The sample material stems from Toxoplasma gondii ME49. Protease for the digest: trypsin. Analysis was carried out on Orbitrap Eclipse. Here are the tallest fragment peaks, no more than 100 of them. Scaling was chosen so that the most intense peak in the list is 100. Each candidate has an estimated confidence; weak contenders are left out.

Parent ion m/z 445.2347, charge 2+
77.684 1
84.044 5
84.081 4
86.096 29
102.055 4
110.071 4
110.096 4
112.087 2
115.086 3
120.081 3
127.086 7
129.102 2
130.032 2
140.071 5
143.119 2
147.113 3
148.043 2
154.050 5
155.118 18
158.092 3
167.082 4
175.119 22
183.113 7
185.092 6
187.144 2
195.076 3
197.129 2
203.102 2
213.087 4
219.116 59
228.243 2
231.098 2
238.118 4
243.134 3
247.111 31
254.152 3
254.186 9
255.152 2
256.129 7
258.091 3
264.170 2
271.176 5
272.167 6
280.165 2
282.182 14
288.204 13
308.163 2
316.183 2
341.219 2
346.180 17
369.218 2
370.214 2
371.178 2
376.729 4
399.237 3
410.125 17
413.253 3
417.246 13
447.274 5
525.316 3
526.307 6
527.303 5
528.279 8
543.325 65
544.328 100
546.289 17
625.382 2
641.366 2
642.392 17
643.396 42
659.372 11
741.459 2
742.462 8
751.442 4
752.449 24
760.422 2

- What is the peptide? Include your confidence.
  1. ETLEELR: 0.99

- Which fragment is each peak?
  imm. E-18 (84.04), imm. L/I (86.10), a1 (102.06), imm. R-17 (112.09), y1-17 (158.09), y1 (175.12), a2 (203.10), b2-18 (213.09), b2 (231.10), y2-17 (271.18), y2 (288.20), a3 (316.18), y3-18 (399.24), y3 (417.25), y4-18 (528.28), y4 (546.29), y5-18 (641.37), y5 (659.37), y6 (760.42)
Probably mixed in: M(+15.99)VVPSALR, 2+, precursor 444.75. Ions: b2 (247.11), b3 (346.18), y5 (543.33), y6 (642.39), y7 (741.46)